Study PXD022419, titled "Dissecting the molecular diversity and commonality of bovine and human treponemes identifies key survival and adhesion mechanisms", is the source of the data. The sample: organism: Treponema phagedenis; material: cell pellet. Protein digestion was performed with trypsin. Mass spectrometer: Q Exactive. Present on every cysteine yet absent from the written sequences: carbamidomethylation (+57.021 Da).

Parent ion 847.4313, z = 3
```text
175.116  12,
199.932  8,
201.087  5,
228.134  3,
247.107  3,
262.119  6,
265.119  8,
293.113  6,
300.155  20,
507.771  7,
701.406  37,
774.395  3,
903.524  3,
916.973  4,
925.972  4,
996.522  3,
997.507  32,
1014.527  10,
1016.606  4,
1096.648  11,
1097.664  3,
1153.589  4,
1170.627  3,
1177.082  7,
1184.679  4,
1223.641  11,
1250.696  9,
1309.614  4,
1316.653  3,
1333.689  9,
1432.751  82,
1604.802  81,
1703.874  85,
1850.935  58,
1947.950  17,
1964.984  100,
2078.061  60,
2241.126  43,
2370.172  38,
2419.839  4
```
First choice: AVEYLNFVGDVYGVPTDLRQER
Est. probability: 99%
Elemental formula: C114H174N30O36
Theoretical neutral mass: 2539.2707 Da
Matched intensity: 92%
Bonds covered: 14 of 21
Order taken from the database: A1-V2, G13-V14, P15-D17, L18-E21
Matched peaks: y17 at 1964.984 | y15 at 1703.874 | y12 at 1432.751 | y14 at 1604.802 | y18 at 2078.061 | y16 at 1850.935 | y19 at 2241.126 | y20 at 2370.172 | y5 at 701.406 | y8-NH3 at 997.507 | b3 at 300.155 | y17-NH3 at 1947.950 | y1 at 175.116 | y8 at 1014.527 | y11 at 1333.689 | internal EY-CO at 265.119 | y8^2 at 507.771 | y20-NH3^2 at 1177.082 | internal EY at 293.113 | internal NF at 262.119 | y16^2 at 925.972 | y10-NH3 at 1153.589 | y16-H2O^2 at 916.973 | y13^2 at 774.395 | internal LN at 228.134 | y11-NH3 at 1316.653 | y10 at 1170.627 | y8-H2O at 996.522